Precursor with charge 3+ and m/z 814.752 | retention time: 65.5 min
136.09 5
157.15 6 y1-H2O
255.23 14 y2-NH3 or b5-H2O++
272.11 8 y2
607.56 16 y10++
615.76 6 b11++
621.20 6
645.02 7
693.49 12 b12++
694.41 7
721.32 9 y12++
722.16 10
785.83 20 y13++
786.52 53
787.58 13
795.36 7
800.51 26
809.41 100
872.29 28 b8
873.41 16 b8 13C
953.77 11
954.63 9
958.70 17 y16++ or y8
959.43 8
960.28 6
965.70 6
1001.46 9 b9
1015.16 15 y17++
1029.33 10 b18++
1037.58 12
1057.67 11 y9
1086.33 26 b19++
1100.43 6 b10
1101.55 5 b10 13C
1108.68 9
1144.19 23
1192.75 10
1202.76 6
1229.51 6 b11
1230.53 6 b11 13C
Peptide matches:
1. RAGELTEDEVERVVTIMQNPR (99%)
Modified residues: none; Molecular formula: C101H172N32O36S; Monoisotopic mass: 2441.2333 Da; Matched intensity: 42%; Bond coverage: 8 of 20; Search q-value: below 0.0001; Neutral mass: 2441.234 Da

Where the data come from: The specimen is from Xenopus laevis. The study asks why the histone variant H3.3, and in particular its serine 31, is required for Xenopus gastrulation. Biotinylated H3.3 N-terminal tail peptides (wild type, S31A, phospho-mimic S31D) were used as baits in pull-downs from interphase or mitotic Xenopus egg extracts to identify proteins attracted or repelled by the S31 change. The sample: material: egg extract; extract: biotinylated H3.3 N-terminal tail peptide pull-down, streptavidin beads. Protein digestion was performed with trypsin. Instrument = Orbitrap Fusion; fragmentation = HCD. Fragment tolerance: 0.5 m/z.